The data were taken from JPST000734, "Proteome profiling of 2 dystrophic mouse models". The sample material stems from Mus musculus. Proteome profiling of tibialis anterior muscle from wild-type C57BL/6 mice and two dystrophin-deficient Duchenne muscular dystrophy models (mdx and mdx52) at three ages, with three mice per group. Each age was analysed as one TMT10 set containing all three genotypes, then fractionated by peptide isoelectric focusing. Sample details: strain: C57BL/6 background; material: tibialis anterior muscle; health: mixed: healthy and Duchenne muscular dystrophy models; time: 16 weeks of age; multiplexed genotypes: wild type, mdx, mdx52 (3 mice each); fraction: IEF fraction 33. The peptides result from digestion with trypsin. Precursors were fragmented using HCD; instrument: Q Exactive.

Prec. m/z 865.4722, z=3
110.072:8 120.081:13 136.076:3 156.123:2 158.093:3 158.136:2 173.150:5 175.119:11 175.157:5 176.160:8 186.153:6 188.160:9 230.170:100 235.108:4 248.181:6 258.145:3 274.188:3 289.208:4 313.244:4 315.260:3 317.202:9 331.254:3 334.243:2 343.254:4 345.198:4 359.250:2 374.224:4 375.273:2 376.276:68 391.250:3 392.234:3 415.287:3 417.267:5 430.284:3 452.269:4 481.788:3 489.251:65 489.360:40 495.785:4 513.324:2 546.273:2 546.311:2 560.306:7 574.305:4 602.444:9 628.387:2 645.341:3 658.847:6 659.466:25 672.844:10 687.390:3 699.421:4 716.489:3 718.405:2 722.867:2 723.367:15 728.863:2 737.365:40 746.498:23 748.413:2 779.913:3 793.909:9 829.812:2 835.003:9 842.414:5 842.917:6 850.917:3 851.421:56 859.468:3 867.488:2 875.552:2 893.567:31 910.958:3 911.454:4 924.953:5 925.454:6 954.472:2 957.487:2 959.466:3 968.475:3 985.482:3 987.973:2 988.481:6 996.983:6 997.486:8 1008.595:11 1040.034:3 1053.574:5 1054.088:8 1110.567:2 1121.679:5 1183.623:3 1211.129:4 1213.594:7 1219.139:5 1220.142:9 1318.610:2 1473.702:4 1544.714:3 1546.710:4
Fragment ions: 376.28 -> y1; 489.36 -> y2; 602.44 -> y3; 659.47 -> y4; 746.50 -> y5; 893.57 -> y6; 1008.60 -> y7; 1121.68 -> y8; 1053.57 -> y16^2; 317.20 -> b1; 374.22 -> b2; 489.25 -> b3; 546.27 -> b4; 452.27 -> b5^2; 495.79 -> b6^2; 560.31 -> b7^2; 672.84 -> b10^2; 737.37 -> b11^2; 793.91 -> b12^2; 851.42 -> b13^2; 924.95 -> b14^2; 968.48 -> b15^2; 996.98 -> b16^2; 359.25 -> y1-NH3; 875.55 -> y6-H2O; 842.41 -> b13-H2O^2; 959.47 -> b15-H2O^2; 987.97 -> b16-H2O^2; 289.21 -> a1; 859.47 -> p-H2O^3; 235.11 -> internal-FS; 258.15 -> internal-SGL; 415.29 -> internal-GK(tmt); 120.08 -> imm F; 230.17 -> intact tag; 842.92 -> b13-H2O^2 13C; 925.45 -> b14^2 13C; 997.49 -> b16^2 13C
Possible identities:
* (tmt)-SGDGK(tmt)SED(-h2o)AGELDFSGLLK(tmt): 85%
* other: 15%
Mods: a TMT 6/10/11-plex tag on the N-terminus, a TMT 6/10/11-plex tag on K5, dehydration on D8 and a TMT 6/10/11-plex tag on K19; Calculated monoisotopic mass: 2593.3844 Da; Intensity explained: 70%; Protein: Myosin-binding protein C, fast-type (Mybpc2, Q5XKE0); Location: 167-185; Taxon: Mus musculus; Observed mass: 2593.395 Da